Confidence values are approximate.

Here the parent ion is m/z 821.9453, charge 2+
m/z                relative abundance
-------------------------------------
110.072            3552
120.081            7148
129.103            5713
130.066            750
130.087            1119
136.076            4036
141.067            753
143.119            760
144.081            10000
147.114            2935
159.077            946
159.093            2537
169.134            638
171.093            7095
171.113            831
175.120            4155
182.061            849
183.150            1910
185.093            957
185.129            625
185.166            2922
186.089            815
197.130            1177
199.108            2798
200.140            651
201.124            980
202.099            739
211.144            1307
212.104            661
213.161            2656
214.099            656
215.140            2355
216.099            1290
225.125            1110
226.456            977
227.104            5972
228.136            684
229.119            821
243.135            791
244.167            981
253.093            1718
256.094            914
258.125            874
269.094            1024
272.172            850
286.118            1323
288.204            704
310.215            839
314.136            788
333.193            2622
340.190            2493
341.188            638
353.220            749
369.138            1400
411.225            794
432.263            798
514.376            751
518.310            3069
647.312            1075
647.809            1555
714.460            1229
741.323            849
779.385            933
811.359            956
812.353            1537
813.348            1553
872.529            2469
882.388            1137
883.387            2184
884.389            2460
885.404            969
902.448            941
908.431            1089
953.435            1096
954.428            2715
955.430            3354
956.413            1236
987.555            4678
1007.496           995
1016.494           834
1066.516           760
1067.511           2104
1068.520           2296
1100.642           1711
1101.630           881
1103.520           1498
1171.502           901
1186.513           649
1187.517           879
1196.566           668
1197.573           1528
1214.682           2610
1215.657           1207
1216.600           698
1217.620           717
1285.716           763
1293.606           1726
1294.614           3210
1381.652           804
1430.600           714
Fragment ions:
120.081,imm. F
175.120,y1
518.310,y4
185.166,a2
213.161,b2
1103.520,y10
885.404,y8-NH3
902.448,y8
1016.494,y9
1216.600,y11
Candidates:
- VLLTLSNGPDDPFVR (prob. 90%)
Modifications: none; Chemical formula: C74H119N19O23; Monoisotopic mass: 1641.8726 Da; Error: +2.1 ppm; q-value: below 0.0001; Precursor neutral mass: 1641.876 Da

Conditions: The digestion used trypsin. The peptide ions were fragmented by HCD.